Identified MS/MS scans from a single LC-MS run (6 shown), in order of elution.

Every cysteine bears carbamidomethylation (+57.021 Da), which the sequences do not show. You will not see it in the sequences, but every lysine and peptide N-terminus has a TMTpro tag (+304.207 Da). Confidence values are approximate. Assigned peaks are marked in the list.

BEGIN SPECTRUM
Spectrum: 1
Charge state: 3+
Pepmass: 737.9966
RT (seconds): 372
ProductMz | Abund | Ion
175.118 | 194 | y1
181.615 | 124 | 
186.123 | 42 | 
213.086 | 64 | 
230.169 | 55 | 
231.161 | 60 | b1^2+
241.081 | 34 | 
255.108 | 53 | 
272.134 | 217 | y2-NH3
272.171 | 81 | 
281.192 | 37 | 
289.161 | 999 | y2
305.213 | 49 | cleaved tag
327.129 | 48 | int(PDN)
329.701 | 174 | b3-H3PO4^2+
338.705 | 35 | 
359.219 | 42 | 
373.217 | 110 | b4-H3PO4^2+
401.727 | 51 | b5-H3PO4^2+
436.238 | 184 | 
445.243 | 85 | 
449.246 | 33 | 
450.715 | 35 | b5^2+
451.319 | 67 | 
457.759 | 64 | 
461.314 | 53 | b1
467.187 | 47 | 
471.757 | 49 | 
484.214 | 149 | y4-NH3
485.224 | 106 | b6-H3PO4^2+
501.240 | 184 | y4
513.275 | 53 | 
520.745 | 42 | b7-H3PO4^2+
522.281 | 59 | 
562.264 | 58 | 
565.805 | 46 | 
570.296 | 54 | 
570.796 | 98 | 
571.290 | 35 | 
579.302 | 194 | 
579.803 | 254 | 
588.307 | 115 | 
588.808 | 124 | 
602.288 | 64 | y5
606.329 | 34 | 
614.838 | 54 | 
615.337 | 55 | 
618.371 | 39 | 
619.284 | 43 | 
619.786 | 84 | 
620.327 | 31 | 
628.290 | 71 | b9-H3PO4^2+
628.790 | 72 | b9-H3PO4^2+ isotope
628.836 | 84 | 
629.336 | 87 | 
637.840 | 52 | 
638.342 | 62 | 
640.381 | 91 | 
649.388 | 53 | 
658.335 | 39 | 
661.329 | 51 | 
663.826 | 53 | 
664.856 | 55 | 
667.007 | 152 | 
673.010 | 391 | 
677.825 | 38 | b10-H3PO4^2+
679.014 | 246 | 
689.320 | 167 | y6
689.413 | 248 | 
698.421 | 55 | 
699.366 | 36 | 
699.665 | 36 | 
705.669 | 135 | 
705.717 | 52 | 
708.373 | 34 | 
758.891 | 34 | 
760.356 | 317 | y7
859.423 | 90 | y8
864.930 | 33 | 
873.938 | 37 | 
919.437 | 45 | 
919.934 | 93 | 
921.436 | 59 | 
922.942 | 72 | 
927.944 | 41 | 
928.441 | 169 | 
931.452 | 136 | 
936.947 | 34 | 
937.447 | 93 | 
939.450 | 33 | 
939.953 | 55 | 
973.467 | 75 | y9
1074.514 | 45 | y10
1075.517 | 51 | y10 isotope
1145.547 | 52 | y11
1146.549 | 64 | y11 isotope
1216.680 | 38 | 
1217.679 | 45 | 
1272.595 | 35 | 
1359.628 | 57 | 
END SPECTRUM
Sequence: RQS[Phospho]SGS[Phospho]ATNVASTPDNR
Confidence: very likely, 85%
Other candidates: RQSS[Phospho]GS[Phospho]ATNVASTPDNR, long shot, 15%
Molecular formula: C75[13C]7H141N27[15N]2O38P2
Protein: CLIP-associating protein 1 (CLASP1, Q7Z460)
Protein positions: 644-660
Measured neutral mass: 2210.968 Da

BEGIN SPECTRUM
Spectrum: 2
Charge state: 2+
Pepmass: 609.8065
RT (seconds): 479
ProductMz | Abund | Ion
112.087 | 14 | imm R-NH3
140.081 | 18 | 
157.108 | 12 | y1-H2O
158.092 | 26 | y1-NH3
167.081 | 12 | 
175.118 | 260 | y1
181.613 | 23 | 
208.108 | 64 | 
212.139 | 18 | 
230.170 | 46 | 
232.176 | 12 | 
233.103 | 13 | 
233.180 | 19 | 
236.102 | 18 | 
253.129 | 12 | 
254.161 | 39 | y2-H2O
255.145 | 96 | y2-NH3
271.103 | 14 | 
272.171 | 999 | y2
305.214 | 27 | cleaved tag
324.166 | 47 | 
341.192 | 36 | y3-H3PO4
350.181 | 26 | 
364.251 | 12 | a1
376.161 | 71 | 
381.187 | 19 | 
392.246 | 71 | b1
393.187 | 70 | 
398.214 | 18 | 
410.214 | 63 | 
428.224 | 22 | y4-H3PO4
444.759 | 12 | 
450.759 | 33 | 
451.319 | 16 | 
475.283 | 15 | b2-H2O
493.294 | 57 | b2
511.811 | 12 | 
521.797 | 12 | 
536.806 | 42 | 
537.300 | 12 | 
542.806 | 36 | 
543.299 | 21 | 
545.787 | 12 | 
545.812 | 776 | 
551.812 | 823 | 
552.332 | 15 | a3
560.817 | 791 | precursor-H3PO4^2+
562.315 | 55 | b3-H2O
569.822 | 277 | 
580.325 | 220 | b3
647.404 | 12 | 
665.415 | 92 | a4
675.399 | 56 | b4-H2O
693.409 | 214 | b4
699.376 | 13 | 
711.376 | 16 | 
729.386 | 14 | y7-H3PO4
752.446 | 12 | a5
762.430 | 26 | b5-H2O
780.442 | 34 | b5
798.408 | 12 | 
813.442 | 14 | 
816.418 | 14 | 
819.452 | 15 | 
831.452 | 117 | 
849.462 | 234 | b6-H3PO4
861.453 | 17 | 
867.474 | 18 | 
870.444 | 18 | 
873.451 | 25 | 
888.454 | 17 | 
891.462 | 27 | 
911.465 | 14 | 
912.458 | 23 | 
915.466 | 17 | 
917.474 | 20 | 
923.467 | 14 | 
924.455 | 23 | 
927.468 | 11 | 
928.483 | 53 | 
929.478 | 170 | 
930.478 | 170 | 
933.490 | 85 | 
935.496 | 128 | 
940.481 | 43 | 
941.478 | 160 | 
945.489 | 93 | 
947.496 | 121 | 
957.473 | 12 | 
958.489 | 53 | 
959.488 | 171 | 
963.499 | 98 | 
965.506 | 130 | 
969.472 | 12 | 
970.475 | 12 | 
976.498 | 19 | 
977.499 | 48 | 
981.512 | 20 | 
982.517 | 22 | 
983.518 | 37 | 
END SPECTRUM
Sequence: STSLSS[Phospho]PR
Confidence: near certain, 99%
Other candidates: none close
Molecular formula: C41[13C]7H85N12[15N]2O20P
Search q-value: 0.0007
Protein: E3 ubiquitin-protein ligase Topors (TOPORS, Q9NS56)
Protein positions: 565-572
Measured neutral mass: 1217.598 Da

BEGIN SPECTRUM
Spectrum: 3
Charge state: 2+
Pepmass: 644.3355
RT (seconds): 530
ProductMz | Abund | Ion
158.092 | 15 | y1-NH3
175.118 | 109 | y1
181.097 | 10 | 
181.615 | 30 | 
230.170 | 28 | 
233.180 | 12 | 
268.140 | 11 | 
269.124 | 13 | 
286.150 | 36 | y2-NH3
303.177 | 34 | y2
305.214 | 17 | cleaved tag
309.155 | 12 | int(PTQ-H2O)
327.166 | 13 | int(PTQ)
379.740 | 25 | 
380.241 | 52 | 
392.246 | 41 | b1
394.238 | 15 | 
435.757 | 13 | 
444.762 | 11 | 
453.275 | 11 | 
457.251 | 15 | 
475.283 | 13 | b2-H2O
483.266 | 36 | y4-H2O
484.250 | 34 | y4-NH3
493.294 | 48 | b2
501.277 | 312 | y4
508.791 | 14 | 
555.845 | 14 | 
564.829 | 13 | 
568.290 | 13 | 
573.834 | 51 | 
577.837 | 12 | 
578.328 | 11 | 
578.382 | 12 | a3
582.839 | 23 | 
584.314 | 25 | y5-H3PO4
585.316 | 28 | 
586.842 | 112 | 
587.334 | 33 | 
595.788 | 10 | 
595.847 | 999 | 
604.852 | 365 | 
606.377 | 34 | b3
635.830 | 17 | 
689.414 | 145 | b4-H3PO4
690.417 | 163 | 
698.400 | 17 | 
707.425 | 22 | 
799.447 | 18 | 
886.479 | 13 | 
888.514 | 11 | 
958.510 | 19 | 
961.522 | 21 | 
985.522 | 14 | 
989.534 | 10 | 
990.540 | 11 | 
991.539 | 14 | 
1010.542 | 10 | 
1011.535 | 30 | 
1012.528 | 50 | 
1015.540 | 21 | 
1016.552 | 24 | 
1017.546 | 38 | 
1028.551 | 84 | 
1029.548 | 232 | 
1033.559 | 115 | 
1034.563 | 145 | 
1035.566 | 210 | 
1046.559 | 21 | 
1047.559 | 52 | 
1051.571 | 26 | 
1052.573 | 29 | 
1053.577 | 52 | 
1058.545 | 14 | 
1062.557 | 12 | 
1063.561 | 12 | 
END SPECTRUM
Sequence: STLT[Phospho]PTQR
Confidence: near certain, 99%
Other candidates: none close
Molecular formula: C45[13C]7H92N13[15N]2O20P
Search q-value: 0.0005
Protein: Nuclear receptor corepressor 1 (NCOR1, O75376)
Protein positions: 1519-1526
Measured neutral mass: 1286.656 Da

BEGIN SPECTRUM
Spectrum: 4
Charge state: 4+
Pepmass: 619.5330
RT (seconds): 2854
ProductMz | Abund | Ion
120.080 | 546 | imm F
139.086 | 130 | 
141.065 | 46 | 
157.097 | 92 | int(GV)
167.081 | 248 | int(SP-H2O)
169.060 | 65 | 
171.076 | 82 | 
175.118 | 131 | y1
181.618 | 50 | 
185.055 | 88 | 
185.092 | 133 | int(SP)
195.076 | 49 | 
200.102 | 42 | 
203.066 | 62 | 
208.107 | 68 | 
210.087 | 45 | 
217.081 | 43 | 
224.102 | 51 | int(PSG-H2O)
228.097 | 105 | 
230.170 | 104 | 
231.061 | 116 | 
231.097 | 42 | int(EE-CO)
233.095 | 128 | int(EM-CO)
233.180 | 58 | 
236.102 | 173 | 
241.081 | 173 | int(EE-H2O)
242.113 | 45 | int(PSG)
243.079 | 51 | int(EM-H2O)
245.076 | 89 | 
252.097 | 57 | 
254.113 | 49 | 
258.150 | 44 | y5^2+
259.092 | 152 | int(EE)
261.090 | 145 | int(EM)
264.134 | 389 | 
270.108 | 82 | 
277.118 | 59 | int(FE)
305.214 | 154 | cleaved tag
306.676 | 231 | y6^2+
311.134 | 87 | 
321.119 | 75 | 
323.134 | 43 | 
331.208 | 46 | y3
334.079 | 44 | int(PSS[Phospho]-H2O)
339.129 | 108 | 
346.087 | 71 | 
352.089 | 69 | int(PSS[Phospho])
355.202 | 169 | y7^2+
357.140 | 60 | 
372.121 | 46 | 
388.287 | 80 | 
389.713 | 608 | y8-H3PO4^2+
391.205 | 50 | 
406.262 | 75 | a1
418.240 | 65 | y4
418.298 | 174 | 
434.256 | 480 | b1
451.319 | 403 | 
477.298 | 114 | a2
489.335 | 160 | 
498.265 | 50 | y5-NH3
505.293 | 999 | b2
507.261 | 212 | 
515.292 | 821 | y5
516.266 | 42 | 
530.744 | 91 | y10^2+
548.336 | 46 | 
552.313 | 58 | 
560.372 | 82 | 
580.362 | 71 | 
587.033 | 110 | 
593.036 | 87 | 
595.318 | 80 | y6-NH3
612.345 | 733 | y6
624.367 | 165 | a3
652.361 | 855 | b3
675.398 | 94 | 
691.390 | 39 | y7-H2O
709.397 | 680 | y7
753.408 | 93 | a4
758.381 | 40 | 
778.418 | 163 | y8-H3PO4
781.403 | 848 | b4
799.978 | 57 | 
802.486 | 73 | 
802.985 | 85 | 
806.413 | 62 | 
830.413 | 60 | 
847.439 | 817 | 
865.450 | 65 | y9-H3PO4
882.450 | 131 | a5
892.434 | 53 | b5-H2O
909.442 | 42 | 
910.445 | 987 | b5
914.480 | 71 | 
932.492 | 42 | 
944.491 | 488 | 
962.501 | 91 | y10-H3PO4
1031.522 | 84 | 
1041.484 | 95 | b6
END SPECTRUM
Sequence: EAFEEMEGTSPSS[Phospho]PPPSGVR
Confidence: near certain, 98%
Other candidates: none close
Molecular formula: C96[13C]7H161N24[15N]2O40PS
Protein: Tensin-1 (TNS1, Q9HBL0)
Protein positions: 1076-1095
Measured neutral mass: 2474.103 Da

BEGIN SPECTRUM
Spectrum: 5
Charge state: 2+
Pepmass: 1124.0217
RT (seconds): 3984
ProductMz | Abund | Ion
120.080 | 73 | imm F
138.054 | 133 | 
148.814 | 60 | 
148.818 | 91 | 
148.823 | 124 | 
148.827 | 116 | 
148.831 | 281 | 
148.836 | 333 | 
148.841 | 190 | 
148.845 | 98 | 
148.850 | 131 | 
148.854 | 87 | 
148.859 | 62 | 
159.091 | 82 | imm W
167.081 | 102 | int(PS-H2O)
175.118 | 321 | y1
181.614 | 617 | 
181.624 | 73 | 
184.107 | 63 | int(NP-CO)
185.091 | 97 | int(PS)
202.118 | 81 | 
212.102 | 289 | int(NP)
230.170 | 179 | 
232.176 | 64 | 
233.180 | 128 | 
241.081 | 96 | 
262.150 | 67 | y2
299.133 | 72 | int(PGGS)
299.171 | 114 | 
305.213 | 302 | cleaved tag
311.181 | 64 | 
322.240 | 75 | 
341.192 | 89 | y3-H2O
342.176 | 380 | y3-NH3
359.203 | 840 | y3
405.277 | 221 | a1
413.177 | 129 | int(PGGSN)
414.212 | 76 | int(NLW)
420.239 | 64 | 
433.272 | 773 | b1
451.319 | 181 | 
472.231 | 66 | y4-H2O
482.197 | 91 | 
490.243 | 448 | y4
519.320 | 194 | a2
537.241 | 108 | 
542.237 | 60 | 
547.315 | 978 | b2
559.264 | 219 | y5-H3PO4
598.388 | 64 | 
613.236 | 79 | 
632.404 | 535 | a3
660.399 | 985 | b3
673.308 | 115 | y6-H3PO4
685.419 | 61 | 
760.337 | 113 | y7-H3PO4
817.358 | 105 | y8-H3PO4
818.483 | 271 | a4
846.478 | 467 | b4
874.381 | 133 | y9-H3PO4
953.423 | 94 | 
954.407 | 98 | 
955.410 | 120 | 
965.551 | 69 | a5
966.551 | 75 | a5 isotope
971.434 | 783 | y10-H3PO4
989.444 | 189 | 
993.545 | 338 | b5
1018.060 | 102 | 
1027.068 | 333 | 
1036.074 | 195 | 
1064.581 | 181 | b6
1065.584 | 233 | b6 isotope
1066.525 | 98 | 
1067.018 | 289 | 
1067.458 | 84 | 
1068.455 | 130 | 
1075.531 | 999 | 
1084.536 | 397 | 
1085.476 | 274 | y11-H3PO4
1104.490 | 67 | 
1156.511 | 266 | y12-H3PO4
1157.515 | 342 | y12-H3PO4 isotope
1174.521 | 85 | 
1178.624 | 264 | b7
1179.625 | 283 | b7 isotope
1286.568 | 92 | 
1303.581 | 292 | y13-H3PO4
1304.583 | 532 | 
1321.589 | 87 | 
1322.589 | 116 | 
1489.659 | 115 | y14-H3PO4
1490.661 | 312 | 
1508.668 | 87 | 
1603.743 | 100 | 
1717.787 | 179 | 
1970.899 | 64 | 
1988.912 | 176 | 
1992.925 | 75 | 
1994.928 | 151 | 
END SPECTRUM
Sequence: QNLWFANPGGSNS[Phospho]MPSR
Confidence: near certain, 99%
Other candidates: none close
Molecular formula: C88[13C]7H145N26[15N]2O31PS
Protein: Protein Smaug homolog 1 (SAMD4A, Q9UPU9)
Protein positions: 639-655
Measured neutral mass: 2246.029 Da

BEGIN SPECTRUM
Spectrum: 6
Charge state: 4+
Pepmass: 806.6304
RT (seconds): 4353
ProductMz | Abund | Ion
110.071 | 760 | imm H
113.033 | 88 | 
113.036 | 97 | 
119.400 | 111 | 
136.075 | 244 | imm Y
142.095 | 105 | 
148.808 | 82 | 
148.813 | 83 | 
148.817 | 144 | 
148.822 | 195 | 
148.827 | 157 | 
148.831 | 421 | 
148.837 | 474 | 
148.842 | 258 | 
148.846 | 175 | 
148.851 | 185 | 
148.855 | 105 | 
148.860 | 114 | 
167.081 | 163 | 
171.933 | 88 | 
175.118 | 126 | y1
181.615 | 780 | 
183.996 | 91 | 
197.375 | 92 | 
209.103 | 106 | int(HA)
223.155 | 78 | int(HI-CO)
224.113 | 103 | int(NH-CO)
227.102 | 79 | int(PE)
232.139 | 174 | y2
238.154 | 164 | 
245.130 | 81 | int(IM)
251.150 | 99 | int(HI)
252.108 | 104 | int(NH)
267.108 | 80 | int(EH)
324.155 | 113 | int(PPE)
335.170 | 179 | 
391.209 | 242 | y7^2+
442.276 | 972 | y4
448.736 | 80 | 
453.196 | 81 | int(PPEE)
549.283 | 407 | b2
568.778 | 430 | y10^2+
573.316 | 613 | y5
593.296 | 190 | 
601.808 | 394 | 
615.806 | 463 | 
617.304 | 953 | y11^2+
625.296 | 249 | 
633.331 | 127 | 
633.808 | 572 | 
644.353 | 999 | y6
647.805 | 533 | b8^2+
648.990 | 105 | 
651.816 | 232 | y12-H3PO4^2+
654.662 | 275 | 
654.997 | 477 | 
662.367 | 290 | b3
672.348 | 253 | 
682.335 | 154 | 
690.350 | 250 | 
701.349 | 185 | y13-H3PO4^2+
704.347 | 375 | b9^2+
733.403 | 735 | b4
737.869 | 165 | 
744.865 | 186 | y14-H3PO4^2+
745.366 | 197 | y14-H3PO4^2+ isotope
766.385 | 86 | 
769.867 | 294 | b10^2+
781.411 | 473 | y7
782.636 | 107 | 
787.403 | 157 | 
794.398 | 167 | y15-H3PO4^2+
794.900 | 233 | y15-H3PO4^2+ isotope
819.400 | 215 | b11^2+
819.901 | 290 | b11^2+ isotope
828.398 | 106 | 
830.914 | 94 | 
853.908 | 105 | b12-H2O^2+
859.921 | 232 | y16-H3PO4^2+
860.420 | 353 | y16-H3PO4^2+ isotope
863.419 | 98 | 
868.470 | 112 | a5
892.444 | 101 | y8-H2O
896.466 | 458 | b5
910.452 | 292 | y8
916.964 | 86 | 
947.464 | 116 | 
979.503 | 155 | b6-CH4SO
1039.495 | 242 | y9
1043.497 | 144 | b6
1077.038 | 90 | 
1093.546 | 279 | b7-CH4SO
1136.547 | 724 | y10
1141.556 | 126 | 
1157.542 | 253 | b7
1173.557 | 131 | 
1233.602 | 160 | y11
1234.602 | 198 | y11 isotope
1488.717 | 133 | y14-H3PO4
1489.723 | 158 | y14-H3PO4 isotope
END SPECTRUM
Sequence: EDLAYM[Oxidation]NHIMVSVS[Phospho]PPEEHAMPIGR
Confidence: near certain, 99%
Other candidates: none close
Molecular formula: C130[13C]7H217N34[15N]2O45PS3
Protein: Transcription factor ETV6 (ETV6, P41212)
Protein positions: 310-334
Measured neutral mass: 3222.492 Da

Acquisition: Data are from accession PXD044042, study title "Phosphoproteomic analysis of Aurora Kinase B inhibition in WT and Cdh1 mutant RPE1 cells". The biological source of the sample is Homo sapiens. The sample: strain: RPE1; material: cells; tmt mix: wild type and Cdh1 mutant, barasertib and untreated. Cleavage enzyme: trypsin. Peptides were fragmented with HCD and the spectra were recorded on Orbitrap Eclipse.